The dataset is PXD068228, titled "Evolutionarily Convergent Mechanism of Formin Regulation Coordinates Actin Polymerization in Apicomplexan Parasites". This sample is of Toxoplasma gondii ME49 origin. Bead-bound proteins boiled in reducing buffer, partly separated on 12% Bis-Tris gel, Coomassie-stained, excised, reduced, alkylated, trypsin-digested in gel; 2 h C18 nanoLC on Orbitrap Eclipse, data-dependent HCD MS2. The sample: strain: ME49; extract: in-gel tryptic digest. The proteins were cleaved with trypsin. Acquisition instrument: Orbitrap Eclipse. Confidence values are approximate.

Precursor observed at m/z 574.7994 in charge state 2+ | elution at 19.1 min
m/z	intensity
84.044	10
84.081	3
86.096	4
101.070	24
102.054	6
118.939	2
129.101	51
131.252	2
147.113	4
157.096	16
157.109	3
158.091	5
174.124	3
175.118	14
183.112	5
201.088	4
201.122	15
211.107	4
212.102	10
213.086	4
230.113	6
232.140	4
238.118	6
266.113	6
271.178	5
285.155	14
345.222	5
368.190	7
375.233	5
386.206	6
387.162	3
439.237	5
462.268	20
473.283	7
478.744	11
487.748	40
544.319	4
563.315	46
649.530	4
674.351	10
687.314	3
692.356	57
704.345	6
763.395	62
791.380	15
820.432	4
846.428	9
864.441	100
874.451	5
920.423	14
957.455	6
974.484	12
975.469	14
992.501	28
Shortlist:
  GVQTAETSSLR, probability 99%
Molecular formula: C46H81N15O19; Theoretical neutral mass: 1147.5833 Da; Precursor mass error: +0.8 ppm; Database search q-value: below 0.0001; Source protein: Myosin G (TGME49_314780, A0A125YV37); Taxon: Toxoplasma gondii; Measured neutral mass: 1147.584 Da; Stretches of unproven order: G1-V2, S9-L10
Interpreted peaks: 84.044 -> imm. E-H2O; 86.096 -> imm. L/I; 101.070 -> imm. Q; 102.054 -> imm. E; 129.101 -> a2; 157.096 -> b2; 157.109 -> y1-H2O; 158.091 -> y1-NH3; 175.118 -> y1; 183.112 -> SL-H2O internal; 201.088 -> AE internal; 201.122 -> SL internal; 212.102 -> QT-H2O internal; 230.113 -> QT internal; 271.178 -> y2-NH3; 285.155 -> b3; 368.190 -> b4-H2O; 375.233 -> y3; 386.206 -> b4; 439.237 -> b5-H2O; 462.268 -> y4; 487.748 -> y9-H2O++; 563.315 -> y5; 674.351 -> y6-H2O; 692.356 -> y6; 763.395 -> y7; 846.428 -> y8-H2O; 864.441 -> y8; 957.455 -> b10-NH3; 974.484 -> b10; 975.469 -> y9-NH3; 992.501 -> y9